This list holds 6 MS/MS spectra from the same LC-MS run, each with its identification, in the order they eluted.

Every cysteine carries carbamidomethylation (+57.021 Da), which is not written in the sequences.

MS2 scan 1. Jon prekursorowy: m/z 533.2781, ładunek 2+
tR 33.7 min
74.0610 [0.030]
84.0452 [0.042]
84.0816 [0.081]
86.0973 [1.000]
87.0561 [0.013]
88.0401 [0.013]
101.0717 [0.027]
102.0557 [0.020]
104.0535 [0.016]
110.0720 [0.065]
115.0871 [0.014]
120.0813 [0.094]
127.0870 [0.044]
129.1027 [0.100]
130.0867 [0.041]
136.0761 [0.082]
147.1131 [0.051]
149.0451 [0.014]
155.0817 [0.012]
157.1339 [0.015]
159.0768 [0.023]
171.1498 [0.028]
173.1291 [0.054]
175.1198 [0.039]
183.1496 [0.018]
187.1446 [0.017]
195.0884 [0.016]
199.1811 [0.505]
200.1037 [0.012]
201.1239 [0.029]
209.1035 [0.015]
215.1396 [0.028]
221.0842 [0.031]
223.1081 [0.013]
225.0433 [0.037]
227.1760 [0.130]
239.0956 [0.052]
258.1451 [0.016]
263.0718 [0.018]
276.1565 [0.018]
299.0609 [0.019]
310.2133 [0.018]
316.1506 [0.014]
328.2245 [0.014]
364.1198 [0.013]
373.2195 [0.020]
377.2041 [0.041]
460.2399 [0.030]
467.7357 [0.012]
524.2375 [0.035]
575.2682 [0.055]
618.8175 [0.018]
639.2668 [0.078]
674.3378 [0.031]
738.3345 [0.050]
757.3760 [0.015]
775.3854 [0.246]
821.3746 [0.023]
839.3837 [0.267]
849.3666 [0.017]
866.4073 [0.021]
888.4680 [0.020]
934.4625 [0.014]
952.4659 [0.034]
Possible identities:
* IITVDM(ox)TEK (0.99)
Protein's organism: Gibberella zeae; Residues the ladder does not order: none
Fragment ions:
74.0610 [0.030] = Imm-T
84.0452 [0.042] = Imm-E-H2O
84.0816 [0.081] = Imm-K-NH3
86.0973 [1.000] = Imm-L/I
87.0561 [0.013] = ?
88.0401 [0.013] = Imm-D
101.0717 [0.027] = ?
102.0557 [0.020] = Imm-E
104.0535 [0.016] = Imm-M
110.0720 [0.065] = ?
115.0871 [0.014] = ?
120.0813 [0.094] = ?
127.0870 [0.044] = ?
129.1027 [0.100] = y1-H2O
130.0867 [0.041] = y1-NH3
136.0761 [0.082] = ?
147.1131 [0.051] = y1
149.0451 [0.014] = ?
155.0817 [0.012] = ?
157.1339 [0.015] = ?
159.0768 [0.023] = ?
171.1498 [0.028] = ?
173.1291 [0.054] = TV-CO internal
175.1198 [0.039] = ?
183.1496 [0.018] = ?
187.1446 [0.017] = IT-CO internal
195.0884 [0.016] = ?
199.1811 [0.505] = a2
200.1037 [0.012] = ?
201.1239 [0.029] = TV internal
209.1035 [0.015] = ?
215.1396 [0.028] = IT internal
221.0842 [0.031] = ?
223.1081 [0.013] = ?
225.0433 [0.037] = ?
227.1760 [0.130] = b2
239.0956 [0.052] = ?
258.1451 [0.016] = y2-H2O
263.0718 [0.018] = DM(ox) internal
276.1565 [0.018] = y2
299.0609 [0.019] = ?
310.2133 [0.018] = b3-H2O
316.1506 [0.014] = TVD internal
328.2245 [0.014] = b3
364.1198 [0.013] = DM(ox)T internal
373.2195 [0.020] = ?
377.2041 [0.041] = y3
460.2399 [0.030] = y4-CH4SO
467.7357 [0.012] = y8-H2O^2
524.2375 [0.035] = y4
575.2682 [0.055] = y5-CH4SO
618.8175 [0.018] = ?
639.2668 [0.078] = y5
674.3378 [0.031] = y6-CH4SO
738.3345 [0.050] = y6
757.3760 [0.015] = ?
775.3854 [0.246] = y7-CH4SO
821.3746 [0.023] = y7-H2O
839.3837 [0.267] = y7
849.3666 [0.017] = ?
866.4073 [0.021] = ?
888.4680 [0.020] = y8-CH4SO
934.4625 [0.014] = y8-H2O
952.4659 [0.034] = y8

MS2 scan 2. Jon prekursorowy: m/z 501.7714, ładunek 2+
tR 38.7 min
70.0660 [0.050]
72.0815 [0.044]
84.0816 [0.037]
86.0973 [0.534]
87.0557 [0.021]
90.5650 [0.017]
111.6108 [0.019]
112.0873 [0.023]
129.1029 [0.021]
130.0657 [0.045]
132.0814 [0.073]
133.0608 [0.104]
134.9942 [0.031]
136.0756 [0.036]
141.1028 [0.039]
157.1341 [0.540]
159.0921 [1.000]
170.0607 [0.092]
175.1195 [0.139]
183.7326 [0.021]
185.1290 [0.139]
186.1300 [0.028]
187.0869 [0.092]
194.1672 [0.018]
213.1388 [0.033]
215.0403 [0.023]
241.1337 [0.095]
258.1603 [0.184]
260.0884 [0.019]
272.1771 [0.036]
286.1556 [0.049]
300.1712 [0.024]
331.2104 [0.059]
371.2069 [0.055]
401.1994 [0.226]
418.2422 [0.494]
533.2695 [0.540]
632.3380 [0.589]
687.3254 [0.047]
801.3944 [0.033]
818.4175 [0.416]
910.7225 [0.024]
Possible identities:
* ALWVDSGVR (0.99)
Protein's organism: Gibberella zeae; Residues the ladder does not order: A1-L2, G7-V8
Fragment ions:
70.0660 [0.050] = ?
72.0815 [0.044] = Imm-V
84.0816 [0.037] = ?
86.0973 [0.534] = Imm-L/I
87.0557 [0.021] = ?
90.5650 [0.017] = ?
111.6108 [0.019] = ?
112.0873 [0.023] = Imm-R-NH3
129.1029 [0.021] = ?
130.0657 [0.045] = ?
132.0814 [0.073] = ?
133.0608 [0.104] = ?
134.9942 [0.031] = ?
136.0756 [0.036] = ?
141.1028 [0.039] = ?
157.1341 [0.540] = a2
159.0921 [1.000] = Imm-W
170.0607 [0.092] = ?
175.1195 [0.139] = y1
183.7326 [0.021] = ?
185.1290 [0.139] = b2
186.1300 [0.028] = b2+i
187.0869 [0.092] = ?
194.1672 [0.018] = ?
213.1388 [0.033] = ?
215.0403 [0.023] = ?
241.1337 [0.095] = ?
258.1603 [0.184] = WV-CO internal
260.0884 [0.019] = DSG internal
272.1771 [0.036] = LW-CO internal
286.1556 [0.049] = WV internal
300.1712 [0.024] = LW internal
331.2104 [0.059] = y3
371.2069 [0.055] = b3
401.1994 [0.226] = y7-NH3^2
418.2422 [0.494] = y4
533.2695 [0.540] = y5
632.3380 [0.589] = y6
687.3254 [0.047] = ?
801.3944 [0.033] = y7-NH3
818.4175 [0.416] = y7
910.7225 [0.024] = ?

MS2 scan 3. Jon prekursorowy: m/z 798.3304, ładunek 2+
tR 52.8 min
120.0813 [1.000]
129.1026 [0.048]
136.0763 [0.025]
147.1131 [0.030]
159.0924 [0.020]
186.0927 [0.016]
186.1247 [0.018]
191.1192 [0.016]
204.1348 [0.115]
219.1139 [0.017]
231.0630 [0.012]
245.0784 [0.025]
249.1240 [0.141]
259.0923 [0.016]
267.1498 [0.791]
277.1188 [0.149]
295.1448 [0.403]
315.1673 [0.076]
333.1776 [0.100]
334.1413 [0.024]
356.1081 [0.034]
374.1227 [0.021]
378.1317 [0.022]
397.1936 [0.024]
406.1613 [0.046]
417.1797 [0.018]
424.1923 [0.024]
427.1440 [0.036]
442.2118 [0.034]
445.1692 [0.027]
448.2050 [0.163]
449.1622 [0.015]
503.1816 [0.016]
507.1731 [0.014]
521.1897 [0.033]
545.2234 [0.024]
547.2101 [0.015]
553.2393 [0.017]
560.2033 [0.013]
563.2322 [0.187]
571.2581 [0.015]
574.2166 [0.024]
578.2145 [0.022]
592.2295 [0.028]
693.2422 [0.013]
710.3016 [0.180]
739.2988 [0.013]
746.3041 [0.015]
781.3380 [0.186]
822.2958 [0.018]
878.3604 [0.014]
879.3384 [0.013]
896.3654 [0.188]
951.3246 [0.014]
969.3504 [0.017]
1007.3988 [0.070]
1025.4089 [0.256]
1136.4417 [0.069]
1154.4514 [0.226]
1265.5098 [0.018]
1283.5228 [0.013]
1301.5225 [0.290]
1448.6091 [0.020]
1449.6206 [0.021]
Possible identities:
* FFFEEDAFDDEGK (0.99)
Protein's organism: Gibberella zeae; Residues the ladder does not order: none
Fragment ions:
120.0813 [1.000] = Imm-F
129.1026 [0.048] = y1-H2O
136.0763 [0.025] = ?
147.1131 [0.030] = y1
159.0924 [0.020] = ?
186.0927 [0.016] = ?
186.1247 [0.018] = y2-H2O
191.1192 [0.016] = AF-CO internal
204.1348 [0.115] = y2
219.1139 [0.017] = AF internal
231.0630 [0.012] = DD internal
245.0784 [0.025] = ED internal
249.1240 [0.141] = FE-CO internal
259.0923 [0.016] = EE internal
267.1498 [0.791] = a2
277.1188 [0.149] = FE internal
295.1448 [0.403] = b2
315.1673 [0.076] = y3-H2O
333.1776 [0.100] = y3
334.1413 [0.024] = DAF internal
356.1081 [0.034] = EED-H2O internal
374.1227 [0.021] = EED internal
378.1317 [0.022] = FDD internal
397.1936 [0.024] = ?
406.1613 [0.046] = FEE internal
417.1797 [0.018] = ?
424.1923 [0.024] = ?
427.1440 [0.036] = ?
442.2118 [0.034] = b3
445.1692 [0.027] = ?
448.2050 [0.163] = y4
449.1622 [0.015] = ?
503.1816 [0.016] = ?
507.1731 [0.014] = FDDE internal
521.1897 [0.033] = FEED internal
545.2234 [0.024] = y5-H2O
547.2101 [0.015] = ?
553.2393 [0.017] = ?
560.2033 [0.013] = ?
563.2322 [0.187] = y5
571.2581 [0.015] = b4
574.2166 [0.024] = ?
578.2145 [0.022] = ?
592.2295 [0.028] = ?
693.2422 [0.013] = ?
710.3016 [0.180] = y6
739.2988 [0.013] = ?
746.3041 [0.015] = ?
781.3380 [0.186] = y7
822.2958 [0.018] = ?
878.3604 [0.014] = y8-H2O
879.3384 [0.013] = y8-NH3
896.3654 [0.188] = y8
951.3246 [0.014] = ?
969.3504 [0.017] = ?
1007.3988 [0.070] = y9-H2O
1025.4089 [0.256] = y9
1136.4417 [0.069] = y10-H2O
1154.4514 [0.226] = y10
1265.5098 [0.018] = ?
1283.5228 [0.013] = ?
1301.5225 [0.290] = y11
1448.6091 [0.020] = ?
1449.6206 [0.021] = ?

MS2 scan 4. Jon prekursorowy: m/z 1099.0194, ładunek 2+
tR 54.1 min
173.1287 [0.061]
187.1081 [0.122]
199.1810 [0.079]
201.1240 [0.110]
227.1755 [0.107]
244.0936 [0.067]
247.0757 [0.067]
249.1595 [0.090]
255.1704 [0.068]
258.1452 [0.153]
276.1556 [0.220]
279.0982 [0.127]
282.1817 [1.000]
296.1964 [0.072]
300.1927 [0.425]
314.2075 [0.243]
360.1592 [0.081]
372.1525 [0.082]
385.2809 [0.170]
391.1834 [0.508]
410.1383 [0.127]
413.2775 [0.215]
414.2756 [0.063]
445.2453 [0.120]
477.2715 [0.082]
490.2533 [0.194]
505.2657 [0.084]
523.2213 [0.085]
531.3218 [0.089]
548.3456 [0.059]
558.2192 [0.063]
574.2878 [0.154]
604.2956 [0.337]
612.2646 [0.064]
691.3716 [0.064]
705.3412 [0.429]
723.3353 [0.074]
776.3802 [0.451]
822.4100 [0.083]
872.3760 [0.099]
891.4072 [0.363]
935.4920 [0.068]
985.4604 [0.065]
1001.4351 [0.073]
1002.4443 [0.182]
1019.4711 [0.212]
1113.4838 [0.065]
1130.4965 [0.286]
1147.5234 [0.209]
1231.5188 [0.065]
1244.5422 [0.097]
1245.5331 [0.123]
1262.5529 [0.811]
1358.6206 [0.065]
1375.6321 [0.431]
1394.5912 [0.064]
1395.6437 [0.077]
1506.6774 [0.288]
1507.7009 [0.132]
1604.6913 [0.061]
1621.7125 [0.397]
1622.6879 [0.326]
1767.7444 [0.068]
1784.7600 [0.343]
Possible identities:
* VSLLYDMIDQQDATNVDEK (0.99)
Protein's organism: Gibberella zeae; Residues the ladder does not order: V1-S2, E18-K19
Fragment ions:
173.1287 [0.061] = SL-CO internal
187.1081 [0.122] = b2
199.1810 [0.079] = LL-CO internal
201.1240 [0.110] = SL internal
227.1755 [0.107] = LL internal
244.0936 [0.067] = DQ internal
247.0757 [0.067] = DM internal
249.1595 [0.090] = ?
255.1704 [0.068] = ?
258.1452 [0.153] = y2-H2O
276.1556 [0.220] = y2
279.0982 [0.127] = YD internal
282.1817 [1.000] = b3-H2O
296.1964 [0.072] = SLL-H2O internal
300.1927 [0.425] = b3
314.2075 [0.243] = SLL internal
360.1592 [0.081] = DMI internal
372.1525 [0.082] = DQQ internal
385.2809 [0.170] = a4
391.1834 [0.508] = y3
410.1383 [0.127] = YDM internal
413.2775 [0.215] = b4
414.2756 [0.063] = ?
445.2453 [0.120] = ?
477.2715 [0.082] = SLLY internal
490.2533 [0.194] = y4
505.2657 [0.084] = LLYD internal
523.2213 [0.085] = LYDM internal
531.3218 [0.089] = ?
548.3456 [0.059] = ?
558.2192 [0.063] = ?
574.2878 [0.154] = ?
604.2956 [0.337] = y5
612.2646 [0.064] = ?
691.3716 [0.064] = b6
705.3412 [0.429] = y6
723.3353 [0.074] = ?
776.3802 [0.451] = y7
822.4100 [0.083] = b7
872.3760 [0.099] = ?
891.4072 [0.363] = y8
935.4920 [0.068] = b8
985.4604 [0.065] = ?
1001.4351 [0.073] = ?
1002.4443 [0.182] = y9-NH3
1019.4711 [0.212] = y9
1113.4838 [0.065] = ?
1130.4965 [0.286] = y10-NH3
1147.5234 [0.209] = y10
1231.5188 [0.065] = ?
1244.5422 [0.097] = y11-H2O
1245.5331 [0.123] = y11-NH3
1262.5529 [0.811] = y11
1358.6206 [0.065] = y12-NH3
1375.6321 [0.431] = y12
1394.5912 [0.064] = ?
1395.6437 [0.077] = ?
1506.6774 [0.288] = y13
1507.7009 [0.132] = ?
1604.6913 [0.061] = y14-NH3
1621.7125 [0.397] = y14
1622.6879 [0.326] = ?
1767.7444 [0.068] = y15-NH3
1784.7600 [0.343] = y15

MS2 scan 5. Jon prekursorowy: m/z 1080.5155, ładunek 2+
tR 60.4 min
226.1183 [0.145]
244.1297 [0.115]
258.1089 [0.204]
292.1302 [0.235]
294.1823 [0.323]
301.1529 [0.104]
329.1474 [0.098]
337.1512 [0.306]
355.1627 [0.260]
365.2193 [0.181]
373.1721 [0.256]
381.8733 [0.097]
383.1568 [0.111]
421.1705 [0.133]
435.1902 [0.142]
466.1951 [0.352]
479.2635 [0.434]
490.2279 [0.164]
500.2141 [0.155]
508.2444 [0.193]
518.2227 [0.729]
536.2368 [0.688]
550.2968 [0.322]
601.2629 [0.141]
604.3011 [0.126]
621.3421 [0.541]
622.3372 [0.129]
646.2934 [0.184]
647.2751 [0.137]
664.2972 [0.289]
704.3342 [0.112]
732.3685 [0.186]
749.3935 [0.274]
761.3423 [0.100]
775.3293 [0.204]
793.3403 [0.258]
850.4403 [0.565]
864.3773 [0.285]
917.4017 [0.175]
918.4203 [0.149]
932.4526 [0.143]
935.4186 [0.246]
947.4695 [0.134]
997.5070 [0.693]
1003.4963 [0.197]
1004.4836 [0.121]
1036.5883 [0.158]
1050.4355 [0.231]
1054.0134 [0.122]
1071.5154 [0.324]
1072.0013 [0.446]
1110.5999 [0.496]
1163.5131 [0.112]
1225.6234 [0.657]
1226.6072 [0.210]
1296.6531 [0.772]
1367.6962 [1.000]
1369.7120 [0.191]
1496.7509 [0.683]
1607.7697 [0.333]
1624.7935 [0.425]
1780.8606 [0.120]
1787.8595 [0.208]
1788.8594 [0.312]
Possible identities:
* EDKYQEAADLFTQAANAFK (0.99)
Protein's organism: Gibberella zeae; Residues the ladder does not order: E1-K3, F18-K19
Fragment ions:
226.1183 [0.145] = ?
244.1297 [0.115] = DK internal
258.1089 [0.204] = QE internal
292.1302 [0.235] = YQ internal
294.1823 [0.323] = y2
301.1529 [0.104] = TQA internal
329.1474 [0.098] = QEA internal
337.1512 [0.306] = ?
355.1627 [0.260] = b3-H2O
365.2193 [0.181] = y3
373.1721 [0.256] = b3
381.8733 [0.097] = ?
383.1568 [0.111] = ?
421.1705 [0.133] = YQE internal
435.1902 [0.142] = ?
466.1951 [0.352] = ?
479.2635 [0.434] = y4
490.2279 [0.164] = ?
500.2141 [0.155] = ?
508.2444 [0.193] = a4
518.2227 [0.729] = b4-H2O
536.2368 [0.688] = b4
550.2968 [0.322] = y5
601.2629 [0.141] = ?
604.3011 [0.126] = y6-NH3
621.3421 [0.541] = y6
622.3372 [0.129] = ?
646.2934 [0.184] = b5-H2O
647.2751 [0.137] = b5-NH3
664.2972 [0.289] = b5
704.3342 [0.112] = ?
732.3685 [0.186] = y7-NH3
749.3935 [0.274] = y7
761.3423 [0.100] = b13-H2O^2
775.3293 [0.204] = b6-H2O
793.3403 [0.258] = b6
850.4403 [0.565] = y8
864.3773 [0.285] = b7
917.4017 [0.175] = b8-H2O
918.4203 [0.149] = ?
932.4526 [0.143] = ?
935.4186 [0.246] = b8
947.4695 [0.134] = ?
997.5070 [0.693] = y9
1003.4963 [0.197] = ?
1004.4836 [0.121] = ?
1036.5883 [0.158] = ?
1050.4355 [0.231] = b9
1054.0134 [0.122] = ?
1071.5154 [0.324] = p-H2O^2
1072.0013 [0.446] = p-NH3^2
1110.5999 [0.496] = y10
1163.5131 [0.112] = b10
1225.6234 [0.657] = y11
1226.6072 [0.210] = ?
1296.6531 [0.772] = y12
1367.6962 [1.000] = y13
1369.7120 [0.191] = ?
1496.7509 [0.683] = y14
1607.7697 [0.333] = y15-NH3
1624.7935 [0.425] = y15
1780.8606 [0.120] = ?
1787.8595 [0.208] = y16
1788.8594 [0.312] = y16+i

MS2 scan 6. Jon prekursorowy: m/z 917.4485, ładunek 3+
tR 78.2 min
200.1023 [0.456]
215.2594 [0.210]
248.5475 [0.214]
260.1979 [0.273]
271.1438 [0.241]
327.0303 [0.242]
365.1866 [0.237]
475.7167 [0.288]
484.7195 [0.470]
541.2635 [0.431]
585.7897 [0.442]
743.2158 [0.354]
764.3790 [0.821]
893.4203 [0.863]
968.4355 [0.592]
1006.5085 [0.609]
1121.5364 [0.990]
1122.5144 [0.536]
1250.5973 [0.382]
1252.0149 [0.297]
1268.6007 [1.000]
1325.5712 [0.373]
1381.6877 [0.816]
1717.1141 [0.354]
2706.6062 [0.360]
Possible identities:
* QNPSELETSIAQALFDLESNTSDLK (0.90)
Protein's organism: Gibberella zeae; Residues the ladder does not order: Q1-A13, S19-D23, L24-K25
Fragment ions:
200.1023 [0.456] = AQ internal
215.2594 [0.210] = ?
248.5475 [0.214] = ?
260.1979 [0.273] = y2
271.1438 [0.241] = ?
327.0303 [0.242] = ?
365.1866 [0.237] = ?
475.7167 [0.288] = ?
484.7195 [0.470] = ?
541.2635 [0.431] = ?
585.7897 [0.442] = ?
743.2158 [0.354] = ?
764.3790 [0.821] = y7
893.4203 [0.863] = y8
968.4355 [0.592] = b9-H2O
1006.5085 [0.609] = y9
1121.5364 [0.990] = y10
1122.5144 [0.536] = ?
1250.5973 [0.382] = y11-H2O
1252.0149 [0.297] = ?
1268.6007 [1.000] = y11
1325.5712 [0.373] = ?
1381.6877 [0.816] = y12
1717.1141 [0.354] = ?
2706.6062 [0.360] = ?

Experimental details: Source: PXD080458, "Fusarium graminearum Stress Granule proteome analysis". Species of origin: Fusarium graminearum. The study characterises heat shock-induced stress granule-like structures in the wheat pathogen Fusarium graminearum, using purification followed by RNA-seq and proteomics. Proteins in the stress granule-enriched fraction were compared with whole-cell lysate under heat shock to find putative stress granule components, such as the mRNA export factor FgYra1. Conditions of this sample: extract: stress granule-enriched fraction. The digest was prepared with trypsin. The spectra were recorded on Q Exactive.